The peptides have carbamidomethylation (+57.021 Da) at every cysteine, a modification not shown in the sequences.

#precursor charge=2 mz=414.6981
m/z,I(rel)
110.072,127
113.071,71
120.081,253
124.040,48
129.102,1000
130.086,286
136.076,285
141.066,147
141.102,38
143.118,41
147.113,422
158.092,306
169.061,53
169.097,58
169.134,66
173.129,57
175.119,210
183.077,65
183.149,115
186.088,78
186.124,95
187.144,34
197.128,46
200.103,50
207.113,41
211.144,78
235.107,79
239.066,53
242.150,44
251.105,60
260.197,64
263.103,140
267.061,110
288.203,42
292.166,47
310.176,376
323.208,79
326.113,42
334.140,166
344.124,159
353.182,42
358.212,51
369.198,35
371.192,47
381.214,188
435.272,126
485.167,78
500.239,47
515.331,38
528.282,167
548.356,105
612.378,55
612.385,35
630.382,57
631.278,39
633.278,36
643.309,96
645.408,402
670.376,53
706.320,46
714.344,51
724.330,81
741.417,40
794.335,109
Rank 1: NADFAYK [99%]
Mods: none
Elemental formula: C38H53N9O12
Mass error: +0.3 ppm
Share of listed intensity explained: 50%
Bond coverage: 6 of 6
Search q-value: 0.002
Measured neutral mass: 827.382 Da
Order taken from the database: none
Fragment assignments:
mz,ion
147.113,y1
310.176,y2
381.214,y3
528.282,y4
643.309,y5
714.344,y6
186.088,b2
129.102,y1-H2O
130.086,y1-NH3
292.166,y2-H2O
169.061,b2-NH3
158.092,a2
334.140,internal-ADF
120.081,Imm-F
136.076,Imm-Y

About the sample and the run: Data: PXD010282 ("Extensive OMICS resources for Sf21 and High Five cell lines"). The study covers Spodoptera frugiperda and Trichoplusia ni. The sample: strain: Sf21; material: cells; extract: tryptic peptides, high pH reversed-phase prefractionated; method: MaxQuant Andromeda peak list, HCD FTMS. Enzymatic digestion was performed using trypsin. Fragments with a clear isotope pattern were recalculated as singly charged ions.